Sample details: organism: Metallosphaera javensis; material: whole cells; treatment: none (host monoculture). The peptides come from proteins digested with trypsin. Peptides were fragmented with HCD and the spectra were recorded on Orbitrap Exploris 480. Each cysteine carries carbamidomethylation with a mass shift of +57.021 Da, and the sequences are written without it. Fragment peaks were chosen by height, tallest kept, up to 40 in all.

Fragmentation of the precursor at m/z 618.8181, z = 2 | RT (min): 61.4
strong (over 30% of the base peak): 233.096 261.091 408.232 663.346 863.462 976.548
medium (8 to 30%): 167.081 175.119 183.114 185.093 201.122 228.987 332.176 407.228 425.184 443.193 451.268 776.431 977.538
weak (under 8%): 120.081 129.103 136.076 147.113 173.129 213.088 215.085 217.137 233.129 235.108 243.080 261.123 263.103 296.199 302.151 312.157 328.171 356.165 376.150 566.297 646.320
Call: EMISLPDYIR (almost certain, 99%)
Formula: C55H89N13O17S
Measured neutral mass: 1235.622 Da
Fragment ions: y1 = 175.119, y3 = 451.268, y4 = 566.297, y5 = 663.346, y5^2+ = 332.176, y6 = 776.431, y7 = 863.462, y8 = 976.548, b2 = 261.091, y5-NH3 = 646.320, b2-H2O = 243.080, b3-H2O = 356.165, b4-H2O = 443.193, a2 = 233.096, int IS-CO = 173.129, int IS-H2O = 183.114, int PD-CO = 185.093, int IS = 201.122, int PD = 213.088, int PDY = 376.150, imm(Y) = 136.076